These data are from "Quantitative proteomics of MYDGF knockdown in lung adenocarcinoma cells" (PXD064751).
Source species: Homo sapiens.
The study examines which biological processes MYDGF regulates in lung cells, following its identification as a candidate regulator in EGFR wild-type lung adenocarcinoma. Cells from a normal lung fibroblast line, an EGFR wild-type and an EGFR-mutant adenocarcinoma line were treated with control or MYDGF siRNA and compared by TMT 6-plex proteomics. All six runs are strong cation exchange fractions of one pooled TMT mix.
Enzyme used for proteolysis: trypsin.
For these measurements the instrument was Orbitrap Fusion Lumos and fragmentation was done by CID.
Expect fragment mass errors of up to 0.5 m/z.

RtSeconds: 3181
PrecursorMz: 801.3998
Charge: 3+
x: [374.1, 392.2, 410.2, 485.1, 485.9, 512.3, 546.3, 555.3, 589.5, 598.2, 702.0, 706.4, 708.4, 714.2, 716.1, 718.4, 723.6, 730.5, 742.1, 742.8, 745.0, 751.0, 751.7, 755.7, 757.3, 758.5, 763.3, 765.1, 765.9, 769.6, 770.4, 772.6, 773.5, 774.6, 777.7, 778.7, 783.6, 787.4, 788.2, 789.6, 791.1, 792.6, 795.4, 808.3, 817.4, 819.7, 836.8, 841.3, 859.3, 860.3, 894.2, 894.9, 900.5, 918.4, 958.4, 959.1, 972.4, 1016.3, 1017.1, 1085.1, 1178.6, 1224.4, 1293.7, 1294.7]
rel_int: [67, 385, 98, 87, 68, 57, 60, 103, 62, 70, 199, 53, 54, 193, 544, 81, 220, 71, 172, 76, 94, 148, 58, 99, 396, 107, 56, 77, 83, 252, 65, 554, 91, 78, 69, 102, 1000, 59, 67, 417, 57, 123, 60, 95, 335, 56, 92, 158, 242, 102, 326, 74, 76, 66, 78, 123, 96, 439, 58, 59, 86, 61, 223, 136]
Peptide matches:
  [+229.1629]-VEFILSFIDHIAGDEDHTD	99%
Calculated monoisotopic mass: 2401.1641 Da; Bond coverage: 12 of 18; Taxon: Homo sapiens; Neutral mass: 2401.178 Da; Termini: one end was not made by the enzyme
Assigned peaks: y(10)-H2O++ 546.3, y(10)++ 555.3, y(5)-H2O 598.2, b(10)++ 716.1, b(4) 718.4, b(17)+++ 723.6, y(13)++ 742.8, b(18)+++ 757.3, b(11)++ 772.6, y(7) 788.2, b(12)++ 808.3, b(13)++ 836.8, y(8)-H2O 841.3, y(8) 859.3, y(8) isotope 860.3, b(14)++ 894.2, b(6)-H2O 900.5, b(6) 918.4, y(9) 972.4, b(16)++ 1016.3, b(8) 1178.6, y(11) 1224.4, b(9) 1293.7, b(9) isotope 1294.7